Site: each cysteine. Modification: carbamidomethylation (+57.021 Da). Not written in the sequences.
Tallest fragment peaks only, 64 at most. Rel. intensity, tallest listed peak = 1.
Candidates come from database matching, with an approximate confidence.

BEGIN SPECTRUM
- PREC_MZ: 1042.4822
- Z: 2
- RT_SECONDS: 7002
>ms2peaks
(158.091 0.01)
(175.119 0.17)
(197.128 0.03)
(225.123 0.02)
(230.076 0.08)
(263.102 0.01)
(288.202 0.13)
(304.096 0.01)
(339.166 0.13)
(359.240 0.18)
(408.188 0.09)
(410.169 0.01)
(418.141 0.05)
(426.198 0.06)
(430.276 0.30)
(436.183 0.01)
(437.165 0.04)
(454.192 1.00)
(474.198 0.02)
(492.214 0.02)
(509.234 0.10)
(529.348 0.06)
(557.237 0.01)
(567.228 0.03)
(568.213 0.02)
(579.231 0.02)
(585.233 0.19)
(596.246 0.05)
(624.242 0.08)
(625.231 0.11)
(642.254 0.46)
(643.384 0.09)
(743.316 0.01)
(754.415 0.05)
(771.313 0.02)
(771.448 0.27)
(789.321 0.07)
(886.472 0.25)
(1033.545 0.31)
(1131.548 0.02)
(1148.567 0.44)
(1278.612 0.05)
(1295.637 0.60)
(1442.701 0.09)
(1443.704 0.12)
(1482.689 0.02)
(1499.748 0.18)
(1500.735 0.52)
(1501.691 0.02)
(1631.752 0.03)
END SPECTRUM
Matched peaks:
y(1)	175.119
y(2)	288.202
y(3)	359.240
y(4)	430.276
y(5)	529.348
y(6)	643.384
y(7)	771.448
y(8)	886.472
y(9)	1033.545
y(10)	1148.567
y(11)	1295.637
y(12)	1442.701
b(2)	225.123
b(3)	339.166
b(4)	454.192
b(5)	585.233
b(6)	642.254
b(7)	789.321
y(1)-NH3	158.091
y(7)-NH3	754.415
y(10)-NH3	1131.548
y(11)-NH3	1278.612
y(13)-NH3	1482.689
b(4)-H2O	436.183
b(4)-NH3	437.165
b(5)-H2O	567.228
b(6)-H2O	624.242
b(6)-NH3	625.231
b(7)-H2O	771.313
a(2)	197.128
a(4)	426.198
a(5)	557.237
int ND	230.076
int FD	263.102
int DMG	304.096
int FFD	410.169
int NDMG	418.141
int LNDM	474.198
y(12) isotope	1443.704
Best candidate: (-17.03)-QLNDMGFFDFDQNVAALR, almost certain, 99%
Modifications: cyclisation to pyroglutamate on the N-terminus; Precursor mass error: +1.4 ppm; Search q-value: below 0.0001; Protein: Deubiquitination-protection protein dph1 (SMACR_00410, A0A8S8ZWH7); Residues: 403-420; Taxon: Sordaria macrospora

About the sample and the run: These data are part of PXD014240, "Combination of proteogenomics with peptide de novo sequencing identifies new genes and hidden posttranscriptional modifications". Sample origin: Sordaria macrospora. Experimental condition: strain: R19027 (wild type); genotype: wild type; genome: PRJNA391581; material: mycelium; time: 7 days; medium: BMM liquid medium; method: trypsin digestion, pH 8. The proteins underwent trypsin digestion.